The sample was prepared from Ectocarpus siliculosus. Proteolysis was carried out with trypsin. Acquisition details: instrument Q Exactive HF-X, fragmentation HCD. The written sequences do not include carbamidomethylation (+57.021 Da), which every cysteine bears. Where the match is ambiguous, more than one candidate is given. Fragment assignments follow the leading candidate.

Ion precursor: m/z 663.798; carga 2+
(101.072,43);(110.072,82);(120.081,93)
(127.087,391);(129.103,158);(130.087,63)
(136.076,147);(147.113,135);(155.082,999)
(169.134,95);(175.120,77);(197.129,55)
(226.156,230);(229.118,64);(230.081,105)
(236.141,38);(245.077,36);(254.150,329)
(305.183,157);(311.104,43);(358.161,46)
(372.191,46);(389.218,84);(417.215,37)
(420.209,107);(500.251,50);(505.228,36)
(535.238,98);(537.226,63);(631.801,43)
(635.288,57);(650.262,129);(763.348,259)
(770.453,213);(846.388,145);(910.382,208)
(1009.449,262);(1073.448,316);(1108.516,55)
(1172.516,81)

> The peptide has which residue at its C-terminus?
Lysine (K).

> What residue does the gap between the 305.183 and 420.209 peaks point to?
The residue mass of aspartate (D) is 115.027, which matches the gap of 115.026.

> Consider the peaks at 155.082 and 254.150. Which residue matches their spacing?
The residue matching the gap of 99.068 is valine (V), residue mass 99.068.

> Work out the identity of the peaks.
y1 147.11
y3 305.18
y4 420.21
y5 535.24
y6 650.26
y7 763.35
y8 910.38
y9 1073.45
y9++ 537.23
y10 1172.52
y11++ 635.29
b2 155.08
b3 254.15
b4 417.22
y1-H2O 129.10
y1-NH3 130.09
y8-CH4SO 846.39
y9-CH4SO 1009.45
y9-CH4SO++ 505.23
y10-CH4SO 1108.52
b3-H2O 236.14
b5-CH4SO 500.25
a2 127.09
a3 226.16
a4 389.22
p-CH4SO++ 631.80
PV-CO internal 169.13
PV internal 197.13
LD internal 229.12
imm Y 136.08

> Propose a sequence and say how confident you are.
GPVYM(ox)LDDDGTK
Confidence: 99%

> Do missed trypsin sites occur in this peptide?
Zero missed sites.

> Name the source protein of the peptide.
Mannuronan C-5-epimerase 4 (MEP4, D8LC73), residues 469 to 480.

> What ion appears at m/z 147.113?
m/z 147.113 corresponds to y1, i.e. the last residue (K), charge 1+.